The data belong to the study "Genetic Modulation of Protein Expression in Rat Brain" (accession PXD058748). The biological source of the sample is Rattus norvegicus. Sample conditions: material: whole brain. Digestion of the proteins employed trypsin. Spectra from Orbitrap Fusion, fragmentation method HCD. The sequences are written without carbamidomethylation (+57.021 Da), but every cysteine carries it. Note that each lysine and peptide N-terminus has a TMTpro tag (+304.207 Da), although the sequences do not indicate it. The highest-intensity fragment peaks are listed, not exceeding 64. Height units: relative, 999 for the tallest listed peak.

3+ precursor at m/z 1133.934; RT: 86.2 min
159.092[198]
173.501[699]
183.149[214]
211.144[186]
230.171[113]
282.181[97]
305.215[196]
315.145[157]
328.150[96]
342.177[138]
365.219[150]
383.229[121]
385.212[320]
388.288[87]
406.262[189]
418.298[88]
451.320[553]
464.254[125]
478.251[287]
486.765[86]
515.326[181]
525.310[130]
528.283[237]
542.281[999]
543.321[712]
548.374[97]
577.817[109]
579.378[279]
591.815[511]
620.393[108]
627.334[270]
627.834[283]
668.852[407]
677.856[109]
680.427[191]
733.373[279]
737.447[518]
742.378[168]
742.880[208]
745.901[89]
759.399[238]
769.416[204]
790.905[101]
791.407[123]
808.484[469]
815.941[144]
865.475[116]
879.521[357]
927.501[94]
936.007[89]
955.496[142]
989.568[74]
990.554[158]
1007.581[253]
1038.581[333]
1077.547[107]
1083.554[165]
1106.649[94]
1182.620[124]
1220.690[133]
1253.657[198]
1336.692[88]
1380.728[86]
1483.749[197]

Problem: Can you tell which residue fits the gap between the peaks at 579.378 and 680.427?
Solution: The gap amounts to 101.049; the matching residue is threonine (T) at residue mass 101.048.

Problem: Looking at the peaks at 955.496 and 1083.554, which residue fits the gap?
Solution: Gap: 128.058 | Match: glutamine (Q) | Residue mass: 128.059

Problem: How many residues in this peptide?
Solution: The peptide has 25 residues.

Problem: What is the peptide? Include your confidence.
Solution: THPEWQVATEPIATWQNVQAAGTQK (confident)

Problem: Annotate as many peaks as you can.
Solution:
m/z 451.320: y1
m/z 579.378: y2
m/z 680.427: y3
m/z 737.447: y4
m/z 808.484: y5
m/z 879.521: y6
m/z 1007.581: y7
m/z 1106.649: y8
m/z 1220.690: y9
m/z 1380.728: y22²⁺
m/z 406.262: b1
m/z 543.321: b2
m/z 769.416: b4
m/z 385.212: b4²⁺
m/z 955.496: b5
m/z 478.251: b5²⁺
m/z 1083.554: b6
m/z 542.281: b6²⁺
m/z 1182.620: b7
m/z 591.815: b7²⁺
m/z 1253.657: b8
m/z 627.334: b8²⁺
m/z 677.856: b9²⁺
m/z 1483.749: b10
m/z 742.378: b10²⁺
m/z 790.905: b11²⁺
m/z 989.568: y7-H2O
m/z 990.554: y7-NH3
m/z 759.399: y11-NH3²⁺
m/z 525.310: b2-H2O
m/z 1336.692: b9-H2O
m/z 668.852: b9-H2O²⁺
m/z 733.373: b10-H2O²⁺
m/z 515.326: a2
m/z 927.501: a5
m/z 183.149: internal-PI-CO
m/z 211.144: internal-PI
m/z 282.181: internal-PIA
m/z 315.145: internal-WQ
m/z 328.150: internal-TEP
m/z 342.177: internal-QNV
m/z 383.229: internal-PIAT
m/z 159.092: imm. W
m/z 305.215: cleaved tag
m/z 627.834: b8²⁺ 13C
m/z 742.880: b10²⁺ 13C
m/z 791.407: b11²⁺ 13C

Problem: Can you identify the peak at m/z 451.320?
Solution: m/z 451.320 is labelled y1, which refers to the last residue (K), charge 1+.

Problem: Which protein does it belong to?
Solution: Deoxyguanosine kinase (Dguok, D3ZDE4), residues 61 to 85 (shared; other genes: 1).

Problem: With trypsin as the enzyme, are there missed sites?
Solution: None present.

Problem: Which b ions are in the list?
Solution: b1, b2, b4, b5, b6, b7, b8, b9, b10 and b11.